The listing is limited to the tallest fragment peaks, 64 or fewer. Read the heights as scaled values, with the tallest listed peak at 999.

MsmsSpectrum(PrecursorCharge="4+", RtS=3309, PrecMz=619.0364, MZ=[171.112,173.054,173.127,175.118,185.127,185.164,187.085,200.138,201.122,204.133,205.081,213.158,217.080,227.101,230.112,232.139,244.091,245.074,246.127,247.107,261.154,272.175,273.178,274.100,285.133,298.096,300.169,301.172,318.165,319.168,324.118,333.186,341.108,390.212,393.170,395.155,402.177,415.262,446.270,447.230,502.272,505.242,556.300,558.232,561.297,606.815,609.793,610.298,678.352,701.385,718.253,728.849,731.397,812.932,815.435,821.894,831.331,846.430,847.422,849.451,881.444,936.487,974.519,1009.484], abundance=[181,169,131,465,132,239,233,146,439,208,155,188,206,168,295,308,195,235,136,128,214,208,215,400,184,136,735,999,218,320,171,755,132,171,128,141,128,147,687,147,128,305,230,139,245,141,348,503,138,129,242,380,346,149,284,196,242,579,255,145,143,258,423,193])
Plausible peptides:
#1 DGTFHC[Carbamidomethyl]LWDETHKDIGDLTGR | very strong
Chemical formula: C106H157N31O36S; Bonds covered: 16 of 20; From protein: 6-phosphogluconate dehydrogenase, decarboxylating (PTTT1_LOCUS53781, A0A8J9TGI3); Location: 257-277; Protein's organism: Phaeodactylum tricornutum; Neutral mass: 2472.116 Da
Annotated peaks: 173.054: b2; 175.118: y1; 232.139: y2; 274.100: b3; 333.186: y3; 446.270: y4; 556.300: y10 2+; 558.232: b5; 561.297: y5; 606.815: y11 2+; 718.253: b6; 728.849: y13 2+; 731.397: y7; 821.894: y14 2+; 831.331: b7; 846.430: y8; 974.519: y9

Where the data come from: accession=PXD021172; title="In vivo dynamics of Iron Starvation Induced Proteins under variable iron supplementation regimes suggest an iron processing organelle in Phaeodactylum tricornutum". The sample was taken from Phaeodactylum tricornutum. Sample details: material: cells. The digest was prepared with trypsin. The instrument in this experiment was Q Exactive Plus.